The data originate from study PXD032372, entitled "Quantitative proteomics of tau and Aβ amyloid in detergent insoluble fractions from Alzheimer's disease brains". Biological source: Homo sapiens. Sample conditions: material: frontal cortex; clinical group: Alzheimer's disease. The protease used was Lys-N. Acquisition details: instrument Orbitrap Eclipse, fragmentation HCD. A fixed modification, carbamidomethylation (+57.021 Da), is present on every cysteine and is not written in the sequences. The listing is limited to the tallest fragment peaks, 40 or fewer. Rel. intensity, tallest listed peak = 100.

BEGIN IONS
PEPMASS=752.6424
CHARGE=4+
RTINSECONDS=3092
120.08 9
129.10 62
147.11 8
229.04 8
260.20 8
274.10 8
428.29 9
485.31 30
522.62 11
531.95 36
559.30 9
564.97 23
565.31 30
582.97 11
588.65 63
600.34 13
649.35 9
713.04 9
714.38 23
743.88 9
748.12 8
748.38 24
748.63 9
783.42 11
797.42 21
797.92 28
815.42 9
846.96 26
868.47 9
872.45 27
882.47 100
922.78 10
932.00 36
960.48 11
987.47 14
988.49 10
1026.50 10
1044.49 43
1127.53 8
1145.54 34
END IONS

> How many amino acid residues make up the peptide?
29 residues long.

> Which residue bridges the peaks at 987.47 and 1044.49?
Gap 57.02: glycine (G), residue mass 57.02.

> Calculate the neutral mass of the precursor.
It comes to 3006.540 Da, via (m/z − 1.00728) × 4.

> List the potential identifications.
* KGIIDSTHTEQRQVVAVTGDGTNDGPALK (confidence 0.99)

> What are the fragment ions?
147.11 → y1
260.20 → y2
428.29 → y4
485.31 → y5
600.34 → y6
714.38 → y7
815.42 → y8
872.45 → y9
987.47 → y10
1044.49 → y11
1145.54 → y12
960.48 → y28^3
797.42 → b14^2
531.95 → b14^3
846.96 → b15^2
564.97 → b15^3
882.47 → b16^2
588.65 → b16^3
932.00 → b17^2
129.10 → y1-H2O
1026.50 → y11-H2O
1127.53 → y12-H2O
748.38 → precursor-NH3^4
274.10 → internal-TGD
565.31 → b15^3 isotope
797.92 → b14^2 isotope

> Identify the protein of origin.
Plasma membrane calcium-transporting ATPase 2 (ATP2B2, Q01814), residues 801 to 829.

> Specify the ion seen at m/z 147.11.
m/z: 147.11 | Ion: y1 | Description: the last residue (K), charge 1+